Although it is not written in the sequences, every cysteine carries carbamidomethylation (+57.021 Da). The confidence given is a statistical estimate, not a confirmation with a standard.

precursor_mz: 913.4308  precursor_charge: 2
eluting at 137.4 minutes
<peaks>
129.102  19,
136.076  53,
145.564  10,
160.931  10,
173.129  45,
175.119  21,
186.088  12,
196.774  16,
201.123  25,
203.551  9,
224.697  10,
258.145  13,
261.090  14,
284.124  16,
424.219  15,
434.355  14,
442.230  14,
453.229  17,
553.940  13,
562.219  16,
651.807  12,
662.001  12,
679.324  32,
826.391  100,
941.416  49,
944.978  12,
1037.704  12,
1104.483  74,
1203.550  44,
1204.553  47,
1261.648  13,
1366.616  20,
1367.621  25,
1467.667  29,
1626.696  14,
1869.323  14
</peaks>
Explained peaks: y1 +R 175.119, y3 +MF 453.229, y5 +PE 679.324, y6 +F 826.391, y7 +D 941.416, y8 +Y 1104.483, y9 +V 1203.550, y10 +Y 1366.616, y11 +T 1467.667, b2 +SL 201.123, b3 +G 258.145, b5-H2O 442.230, a2 173.129, EM internal 261.090, Y immonium 136.076, y9 iso1 1204.553, y10 iso1 1367.621
Rank 1: SLGTTYVYDFPEMFR (0.99)
Molecular formula: C85H120N18O25S
Calculated mass: 1824.8393 Da
Share of listed intensity explained: 72%
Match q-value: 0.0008
Source protein: acetyl-CoA carboxylase (acaca, A0A8C4HG19)
Location: 1674-1688
Protein's organism: Dicentrarchus labrax
Cleavage: one end was not made by the enzyme
Order taken from the database: S1-L2, P11-E12, M13-F14

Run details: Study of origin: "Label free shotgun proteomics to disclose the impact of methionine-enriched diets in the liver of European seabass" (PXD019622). Derived from Dicentrarchus labrax. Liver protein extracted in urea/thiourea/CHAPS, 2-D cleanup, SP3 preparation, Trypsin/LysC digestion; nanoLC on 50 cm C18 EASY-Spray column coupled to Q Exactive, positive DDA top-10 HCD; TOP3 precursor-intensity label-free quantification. The sample: material: liver; time: 85 days of feeding. enzyme=trypsin. Spectrometer: Q Exactive.